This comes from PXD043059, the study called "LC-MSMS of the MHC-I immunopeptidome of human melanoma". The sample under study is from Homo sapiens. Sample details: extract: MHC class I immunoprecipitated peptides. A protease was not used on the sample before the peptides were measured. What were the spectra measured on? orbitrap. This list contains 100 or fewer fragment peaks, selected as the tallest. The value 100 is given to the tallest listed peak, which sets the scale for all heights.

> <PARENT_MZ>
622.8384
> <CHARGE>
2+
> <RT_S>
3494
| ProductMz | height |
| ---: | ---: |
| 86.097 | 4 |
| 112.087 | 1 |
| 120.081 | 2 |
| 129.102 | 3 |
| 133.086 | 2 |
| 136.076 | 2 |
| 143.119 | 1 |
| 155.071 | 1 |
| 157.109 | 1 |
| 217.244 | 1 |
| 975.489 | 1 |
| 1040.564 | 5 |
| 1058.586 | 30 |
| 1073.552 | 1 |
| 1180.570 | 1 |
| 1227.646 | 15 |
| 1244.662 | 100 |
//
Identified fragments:
- 975.489: y7
- 1040.564: b8
- 1244.662: parent
- 86.097: imm L/I
- 112.087: imm R-NH3
Suggested sequence: RIWNNVTRW [0.90]
Molecular formula: C57H85N19O13
Share of listed intensity explained: 65%
Bonds covered: 2 of 8
Protein match: Valine--tRNA ligase (VARS1, P26640)
Taxon: Homo sapiens
Residues whose order the peaks leave open: R1-I2, W3-R8